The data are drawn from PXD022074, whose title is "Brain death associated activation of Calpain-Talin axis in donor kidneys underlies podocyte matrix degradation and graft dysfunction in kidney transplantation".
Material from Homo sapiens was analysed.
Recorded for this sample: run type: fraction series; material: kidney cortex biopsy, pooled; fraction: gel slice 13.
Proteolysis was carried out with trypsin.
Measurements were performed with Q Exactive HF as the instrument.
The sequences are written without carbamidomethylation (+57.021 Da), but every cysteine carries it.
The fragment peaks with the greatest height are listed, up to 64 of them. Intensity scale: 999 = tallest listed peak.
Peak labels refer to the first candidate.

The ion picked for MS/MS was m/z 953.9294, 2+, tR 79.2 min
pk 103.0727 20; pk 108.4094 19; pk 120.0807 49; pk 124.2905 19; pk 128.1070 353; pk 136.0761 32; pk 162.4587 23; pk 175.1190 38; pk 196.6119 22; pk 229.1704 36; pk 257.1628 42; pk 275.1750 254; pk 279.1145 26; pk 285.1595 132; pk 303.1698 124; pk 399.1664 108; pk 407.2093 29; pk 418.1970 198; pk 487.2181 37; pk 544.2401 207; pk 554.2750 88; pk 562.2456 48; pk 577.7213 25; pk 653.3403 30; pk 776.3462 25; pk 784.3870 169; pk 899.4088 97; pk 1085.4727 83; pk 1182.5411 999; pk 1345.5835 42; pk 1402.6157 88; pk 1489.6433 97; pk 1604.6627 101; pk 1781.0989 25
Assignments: [(175.1190, "y1 +R"), (407.2093, "y3 +MT"), (554.2750, "y4 +F"), (653.3403, "y5 +V"), (784.3870, "y6 +M"), (899.4088, "y7 +D"), (1085.4727, "y8 +W"), (1182.5411, "y9 +P"), (1345.5835, "y10 +Y"), (1402.6157, "y11 +G"), (1489.6433, "y12 +S"), (1604.6627, "y13 +D"), (303.1698, "b2 +[Acetyl]-IF"), (418.1970, "b3 +D"), (562.2456, "b5 +SG"), (285.1595, "b2-H2O"), (487.2181, "b4-H2O"), (544.2401, "b5-H2O"), (128.1070, "a1"), (275.1750, "a2"), (279.1145, "internal FM"), (399.1664, "internal PWD"), (776.3462, "internal PWDMVF"), (120.0807, "immonium F"), (136.0761, "immonium Y")]
Match: [Acetyl]-IFDSGYPWDMVFMTR
Est. probability: 0.85
PTMs: acetylation on the N-terminus | Elemental formula: C89H123N19O24S2 | Mass error: +0.7 ppm | Backbone bonds with an ion: 12 of 14 | Protein: Flavin-containing monooxygenase 1 (FMO1, Q01740) | Protein's organism: Homo sapiens